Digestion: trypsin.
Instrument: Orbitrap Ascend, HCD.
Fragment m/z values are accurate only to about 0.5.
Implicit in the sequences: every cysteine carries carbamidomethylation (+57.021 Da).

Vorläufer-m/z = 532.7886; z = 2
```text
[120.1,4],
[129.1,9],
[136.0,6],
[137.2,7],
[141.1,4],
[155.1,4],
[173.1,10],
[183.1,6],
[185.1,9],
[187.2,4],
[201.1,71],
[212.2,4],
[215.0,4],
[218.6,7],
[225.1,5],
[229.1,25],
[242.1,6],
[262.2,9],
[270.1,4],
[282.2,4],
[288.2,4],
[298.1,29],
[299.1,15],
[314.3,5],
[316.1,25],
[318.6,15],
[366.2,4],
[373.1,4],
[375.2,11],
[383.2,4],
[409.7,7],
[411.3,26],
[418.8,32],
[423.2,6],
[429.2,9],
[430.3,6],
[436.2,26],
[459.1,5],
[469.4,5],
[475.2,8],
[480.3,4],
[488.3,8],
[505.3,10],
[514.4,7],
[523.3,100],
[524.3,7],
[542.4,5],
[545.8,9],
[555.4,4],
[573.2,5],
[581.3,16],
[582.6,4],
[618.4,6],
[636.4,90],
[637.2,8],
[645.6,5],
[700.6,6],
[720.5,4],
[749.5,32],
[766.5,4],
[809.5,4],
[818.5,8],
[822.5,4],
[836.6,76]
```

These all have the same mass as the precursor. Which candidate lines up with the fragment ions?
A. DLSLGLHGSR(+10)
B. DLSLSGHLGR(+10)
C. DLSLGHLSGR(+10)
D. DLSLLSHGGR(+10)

Choose D, DLSLLSHGGR(+10). Match counts for b and y ions: 11 for A, 13 for B, 12 for C and 19 for D.

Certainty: near certain
Fragment matches:
ion	m/z
y5	523.3
y6	636.4
y8	836.6
a2	201.1
y7	749.5
y8 2+	418.8
b3-H2O	298.1
b4-H2O	411.3
y4	436.2
b3	316.1
b2	229.1
y6 2+	318.6
y7 2+	375.2
y5-H2O	505.3
b4	429.2
y5 2+	262.2
y1	185.1
y8-H2O	818.5
y9 2+	475.2
y6 iso1	637.2
y6-H2O	618.4
y2	242.1
b5	542.4
y2-NH3	225.1
y3-NH3	282.2
b7	766.5
a3	288.2